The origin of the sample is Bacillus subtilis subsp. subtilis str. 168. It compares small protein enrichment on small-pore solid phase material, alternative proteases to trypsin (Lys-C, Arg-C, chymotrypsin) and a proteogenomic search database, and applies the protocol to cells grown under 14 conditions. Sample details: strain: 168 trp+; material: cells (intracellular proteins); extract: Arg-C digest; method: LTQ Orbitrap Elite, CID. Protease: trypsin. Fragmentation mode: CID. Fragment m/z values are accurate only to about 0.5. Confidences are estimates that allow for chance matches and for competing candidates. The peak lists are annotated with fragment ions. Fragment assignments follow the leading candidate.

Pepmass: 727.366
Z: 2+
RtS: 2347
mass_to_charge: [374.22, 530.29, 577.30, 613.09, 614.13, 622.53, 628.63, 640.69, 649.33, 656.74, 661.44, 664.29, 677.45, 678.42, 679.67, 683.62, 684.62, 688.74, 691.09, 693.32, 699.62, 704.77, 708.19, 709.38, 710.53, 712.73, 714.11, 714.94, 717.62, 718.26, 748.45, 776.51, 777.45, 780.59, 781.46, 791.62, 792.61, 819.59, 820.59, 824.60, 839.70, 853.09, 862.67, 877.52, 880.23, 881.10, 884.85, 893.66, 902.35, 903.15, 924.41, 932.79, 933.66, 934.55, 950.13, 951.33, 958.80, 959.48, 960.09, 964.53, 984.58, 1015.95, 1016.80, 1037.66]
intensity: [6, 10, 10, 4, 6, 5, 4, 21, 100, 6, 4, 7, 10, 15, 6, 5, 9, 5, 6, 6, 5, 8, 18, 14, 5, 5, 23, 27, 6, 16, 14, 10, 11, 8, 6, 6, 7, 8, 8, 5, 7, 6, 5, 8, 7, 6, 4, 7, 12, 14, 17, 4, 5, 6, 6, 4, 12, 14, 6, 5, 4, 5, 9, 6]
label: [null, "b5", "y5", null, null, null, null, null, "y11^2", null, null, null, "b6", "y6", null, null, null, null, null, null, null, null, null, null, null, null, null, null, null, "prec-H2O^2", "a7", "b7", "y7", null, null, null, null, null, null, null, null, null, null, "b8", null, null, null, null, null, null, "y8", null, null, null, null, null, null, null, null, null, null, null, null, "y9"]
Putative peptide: GVPYLFVTNNSSR
Estimated confidence: confident, 99%
Runners-up: none
Matched intensity: 36%
Bonds covered: 6 of 12
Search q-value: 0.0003
Order not fixed by the main ion series: G1-V2, P3-Y4, N9-R13